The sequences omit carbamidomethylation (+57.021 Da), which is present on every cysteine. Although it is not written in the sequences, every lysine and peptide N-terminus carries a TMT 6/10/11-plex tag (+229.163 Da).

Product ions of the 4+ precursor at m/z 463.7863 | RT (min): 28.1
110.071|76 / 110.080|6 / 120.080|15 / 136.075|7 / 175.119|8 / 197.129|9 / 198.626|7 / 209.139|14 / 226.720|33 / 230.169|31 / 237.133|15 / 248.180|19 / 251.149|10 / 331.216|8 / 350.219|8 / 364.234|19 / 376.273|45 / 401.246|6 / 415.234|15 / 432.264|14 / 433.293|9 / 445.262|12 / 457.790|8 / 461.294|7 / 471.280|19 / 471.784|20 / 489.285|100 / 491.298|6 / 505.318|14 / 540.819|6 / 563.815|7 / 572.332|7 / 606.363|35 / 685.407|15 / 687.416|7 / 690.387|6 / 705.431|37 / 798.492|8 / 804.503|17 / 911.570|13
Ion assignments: 376.273 = y1, 505.318 = y2, 606.363 = y3, 705.431 = y4, 804.503 = y5, 471.280 = y6^2, 331.216 = b1, 432.264 = b2, 489.285 = b3, 685.407 = b5, 798.492 = b6, 911.570 = b7, 687.416 = y4-H2O, 461.294 = a3, 197.129 = int PV, 209.139 = int HV-CO, 237.133 = int HV, 251.149 = int IH, 350.219 = int IHV, 364.234 = int LIH, 110.071 = Imm-H, 230.169 = whole tag, 471.784 = y6^2 iso1
Best hit: TTGPVLIHVVTEK
Certainty: 99%
Next best: nothing close
Theoretical neutral mass: 1851.1235 Da | Mass error: -4.0 ppm | Explained intensity: 75% | Bonds covered: 11 of 12 | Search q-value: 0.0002 | Residues the ladder does not order: P4-V5

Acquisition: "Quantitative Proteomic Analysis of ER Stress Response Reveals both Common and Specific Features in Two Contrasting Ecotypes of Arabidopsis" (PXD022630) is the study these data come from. Biological source: Arabidopsis thaliana. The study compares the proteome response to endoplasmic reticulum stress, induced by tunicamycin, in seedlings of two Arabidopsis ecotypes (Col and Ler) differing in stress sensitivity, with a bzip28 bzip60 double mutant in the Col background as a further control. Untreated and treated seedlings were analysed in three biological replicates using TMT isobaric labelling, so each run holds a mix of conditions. Sample conditions: material: whole seedlings. Digestion was done with trypsin. Run on Q Exactive, fragmented with HCD.